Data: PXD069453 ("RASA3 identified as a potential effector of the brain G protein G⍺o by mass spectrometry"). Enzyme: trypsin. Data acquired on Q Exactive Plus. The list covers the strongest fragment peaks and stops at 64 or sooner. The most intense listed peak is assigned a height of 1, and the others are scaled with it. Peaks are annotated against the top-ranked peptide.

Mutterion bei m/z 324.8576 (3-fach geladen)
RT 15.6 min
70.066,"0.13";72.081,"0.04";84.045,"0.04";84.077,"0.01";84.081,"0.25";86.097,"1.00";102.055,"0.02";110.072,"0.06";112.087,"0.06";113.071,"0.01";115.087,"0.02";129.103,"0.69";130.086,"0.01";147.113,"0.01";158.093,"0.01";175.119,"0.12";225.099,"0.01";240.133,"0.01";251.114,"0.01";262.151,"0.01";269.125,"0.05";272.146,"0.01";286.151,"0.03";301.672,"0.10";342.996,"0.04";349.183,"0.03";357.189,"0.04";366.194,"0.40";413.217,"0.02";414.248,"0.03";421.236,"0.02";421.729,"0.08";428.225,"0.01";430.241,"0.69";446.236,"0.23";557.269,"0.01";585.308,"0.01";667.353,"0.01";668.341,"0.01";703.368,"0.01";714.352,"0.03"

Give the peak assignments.
- 175.12: y1
- 262.15: y2
- 349.18: y3
- 446.24: y4
- 301.67: y5++
- 366.19: y6++
- 430.24: y7++
- 158.09: y1-NH3
- 428.23: y4-H2O
- 585.31: y5-NH3
- 714.35: y6-NH3
- 357.19: y6-H2O++
- 421.24: y7-H2O++
- 421.73: y7-NH3++
- 286.15: int(ER)
- 414.25: int(KER)
- 70.07: immonium P
- 84.05: immonium E-H2O
- 84.08: immonium K-NH3
- 86.10: immonium L/I
- 102.06: immonium E
- 112.09: immonium R-NH3

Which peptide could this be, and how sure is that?
LKERPSSR (prob. 0.99)

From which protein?
Tight junction protein 2 (Tjp2, Q9Z0U1), residues 415 to 422.